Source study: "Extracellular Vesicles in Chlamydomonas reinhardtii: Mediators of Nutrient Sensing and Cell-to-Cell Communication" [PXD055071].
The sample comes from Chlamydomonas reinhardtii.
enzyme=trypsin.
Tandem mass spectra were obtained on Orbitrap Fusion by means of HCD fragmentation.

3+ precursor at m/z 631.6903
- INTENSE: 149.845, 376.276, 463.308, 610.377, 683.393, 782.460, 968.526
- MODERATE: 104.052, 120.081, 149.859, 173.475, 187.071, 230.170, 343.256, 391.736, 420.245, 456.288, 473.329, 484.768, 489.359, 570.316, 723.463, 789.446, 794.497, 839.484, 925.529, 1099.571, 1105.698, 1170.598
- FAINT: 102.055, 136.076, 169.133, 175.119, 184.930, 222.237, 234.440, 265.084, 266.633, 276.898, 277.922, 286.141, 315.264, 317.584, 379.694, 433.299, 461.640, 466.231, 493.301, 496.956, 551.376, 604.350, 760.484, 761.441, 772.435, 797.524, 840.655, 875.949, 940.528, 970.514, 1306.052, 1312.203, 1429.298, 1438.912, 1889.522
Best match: [+229.1629]-GPGELVGEMALFSK[+229.1629] [99%]
Monoisotopic mass: 1892.0483 Da | Matched intensity: 63% | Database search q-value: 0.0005 | Protein match: Uncharacterized protein (CHLRE_10g428650v5, A0A2K3D9N8) | Protein's organism: Chlamydomonas reinhardtii | Order not fixed by the main ion series: G1-E4
Peak assignments: Imm-E (102.055); Imm-M (104.052); Imm-F (120.081); internal GE (187.071); intact tag (230.170); internal VGE (286.141); y1 (376.276); y2 (463.308); b4 (570.316); y3 (610.377); b5 (683.393); y4 (723.463); b6 (782.460); y5 (794.497); b7 (839.484); y6 (925.529); a8 (940.528); b8 (968.526); b9 (1099.571); b10 (1170.598)